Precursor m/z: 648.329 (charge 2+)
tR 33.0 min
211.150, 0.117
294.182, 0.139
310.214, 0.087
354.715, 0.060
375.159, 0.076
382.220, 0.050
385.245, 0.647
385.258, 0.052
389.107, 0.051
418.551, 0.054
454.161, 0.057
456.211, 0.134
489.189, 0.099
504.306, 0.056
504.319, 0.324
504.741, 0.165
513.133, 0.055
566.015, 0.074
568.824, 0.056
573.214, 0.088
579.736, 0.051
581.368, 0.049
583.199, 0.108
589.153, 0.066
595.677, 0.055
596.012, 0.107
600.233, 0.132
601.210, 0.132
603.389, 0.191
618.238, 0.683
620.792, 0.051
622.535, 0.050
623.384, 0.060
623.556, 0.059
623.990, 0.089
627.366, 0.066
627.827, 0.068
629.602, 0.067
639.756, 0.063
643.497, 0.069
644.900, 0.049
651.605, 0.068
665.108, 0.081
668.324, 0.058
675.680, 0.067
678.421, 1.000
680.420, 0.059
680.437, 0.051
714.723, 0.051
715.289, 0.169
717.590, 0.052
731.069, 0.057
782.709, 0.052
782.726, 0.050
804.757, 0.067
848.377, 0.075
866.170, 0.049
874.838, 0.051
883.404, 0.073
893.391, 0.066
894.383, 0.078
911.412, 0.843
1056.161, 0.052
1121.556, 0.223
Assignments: 385.245 [y4] | 581.368 [y6] | 678.421 [y7] | 618.238 [b6] | 715.289 [b7] | 911.412 [b9] | 1121.556 [b11] | 600.233 [b6-H2O] | 601.210 [b6-NH3] | 894.383 [b9-NH3] | 294.182 [internal-PPV] | 310.214 [internal-VPL] | 504.319 [internal-PPVPL] | 603.389 [internal-PPVPLV]
Top candidate: SSAENEPPVPLVG 0.90
Explained intensity: 58% | Cleavages seen: 4 of 12 | Source protein: Carbonic anhydrase 3 (Ca3, P16015) | Protein positions: 230-242 | Observed mass: 1294.643 Da | Stretches of unproven order: S1-E6, P8-V9, P10-L11, V12-G13

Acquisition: The biological source of the sample is Mus musculus. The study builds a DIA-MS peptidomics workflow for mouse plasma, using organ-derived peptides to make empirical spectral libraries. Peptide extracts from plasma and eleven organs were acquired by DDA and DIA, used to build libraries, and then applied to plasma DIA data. Sample conditions: material: liver; extract: endogenous peptide extract. Digestion: none; peptides measured without protease treatment. Source instrument: timsTOF HT.